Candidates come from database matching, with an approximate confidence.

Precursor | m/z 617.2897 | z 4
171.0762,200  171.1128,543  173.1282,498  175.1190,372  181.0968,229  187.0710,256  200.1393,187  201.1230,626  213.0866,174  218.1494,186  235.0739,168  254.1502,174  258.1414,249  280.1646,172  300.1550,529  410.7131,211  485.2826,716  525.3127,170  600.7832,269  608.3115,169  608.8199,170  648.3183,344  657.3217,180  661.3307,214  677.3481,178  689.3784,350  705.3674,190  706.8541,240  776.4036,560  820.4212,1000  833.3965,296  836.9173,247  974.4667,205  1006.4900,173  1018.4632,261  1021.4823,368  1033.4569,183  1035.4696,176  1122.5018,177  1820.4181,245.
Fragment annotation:
  171.1128 b2
  258.1414 b3
  525.3127 y4
  608.8199 y10^2
  677.3481 y11^2
  836.9173 y14^2
Hits:
* VASMEEM(ox)ATFHTDAYLQHLQK	0.60
* VASM(ox)EEMATFHTDAYLQHLQK	0.30
The doubt is over which residue is modified.
Protein match: Histone deacetylase 8 (HDAC8, Q9BY41)

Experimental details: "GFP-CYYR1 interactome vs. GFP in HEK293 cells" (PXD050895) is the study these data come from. Source organism: Homo sapiens. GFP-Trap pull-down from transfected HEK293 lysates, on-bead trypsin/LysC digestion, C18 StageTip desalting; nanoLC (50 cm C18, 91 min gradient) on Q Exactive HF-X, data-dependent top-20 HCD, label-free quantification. The sample: strain: HEK293; material: cell lysate; extract: GFP-Trap affinity pull-down. Digestion enzyme: trypsin. Fragmentation was carried out by HCD, with Q Exactive HF-X as the instrument.